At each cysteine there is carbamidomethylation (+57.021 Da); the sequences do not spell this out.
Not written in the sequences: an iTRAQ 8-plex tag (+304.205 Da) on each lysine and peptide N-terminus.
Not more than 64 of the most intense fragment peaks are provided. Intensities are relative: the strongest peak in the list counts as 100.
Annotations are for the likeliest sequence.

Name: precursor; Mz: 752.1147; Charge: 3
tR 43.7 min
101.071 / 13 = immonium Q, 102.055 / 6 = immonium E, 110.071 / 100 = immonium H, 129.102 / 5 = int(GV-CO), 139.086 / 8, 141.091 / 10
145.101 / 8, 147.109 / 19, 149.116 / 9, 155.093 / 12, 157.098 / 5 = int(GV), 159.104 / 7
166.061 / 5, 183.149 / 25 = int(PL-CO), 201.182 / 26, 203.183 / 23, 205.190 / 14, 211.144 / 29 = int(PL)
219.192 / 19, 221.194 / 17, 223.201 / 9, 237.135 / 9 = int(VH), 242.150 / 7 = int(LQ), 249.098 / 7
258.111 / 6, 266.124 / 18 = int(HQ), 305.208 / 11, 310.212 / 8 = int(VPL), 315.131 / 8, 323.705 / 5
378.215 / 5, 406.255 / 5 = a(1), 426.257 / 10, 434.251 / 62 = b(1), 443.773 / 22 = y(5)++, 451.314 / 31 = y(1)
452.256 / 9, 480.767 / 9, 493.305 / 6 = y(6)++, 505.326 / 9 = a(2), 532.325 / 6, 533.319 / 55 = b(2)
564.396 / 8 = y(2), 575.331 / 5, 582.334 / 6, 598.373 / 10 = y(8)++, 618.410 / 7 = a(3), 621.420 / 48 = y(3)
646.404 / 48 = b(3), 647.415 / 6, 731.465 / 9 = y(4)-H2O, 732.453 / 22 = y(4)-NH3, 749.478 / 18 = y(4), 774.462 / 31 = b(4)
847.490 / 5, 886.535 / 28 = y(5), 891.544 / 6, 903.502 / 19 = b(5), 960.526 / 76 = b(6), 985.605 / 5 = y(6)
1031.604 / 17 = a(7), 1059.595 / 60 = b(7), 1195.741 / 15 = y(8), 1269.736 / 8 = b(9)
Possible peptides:
1) EVLQEGVPLVHQGLK	99%
Modified residues: only the fixed ones
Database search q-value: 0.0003
From protein: Ubiquitin-like protein ISG15 (A0A8C2RXM1)
Protein positions: 52-66
Stretches of unproven order: P8-L9

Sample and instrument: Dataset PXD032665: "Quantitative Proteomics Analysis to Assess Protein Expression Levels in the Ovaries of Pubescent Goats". Sampled organism(s): Capra hircus. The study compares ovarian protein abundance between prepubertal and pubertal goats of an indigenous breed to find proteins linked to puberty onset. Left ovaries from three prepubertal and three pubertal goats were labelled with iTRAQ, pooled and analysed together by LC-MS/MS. Sample details: strain: Anhui white goat; material: ovary; itraq mix: prepubertal and pubertal ovaries. Peptides were generated by digestion with trypsin. MS/MS acquired on Q Exactive HF.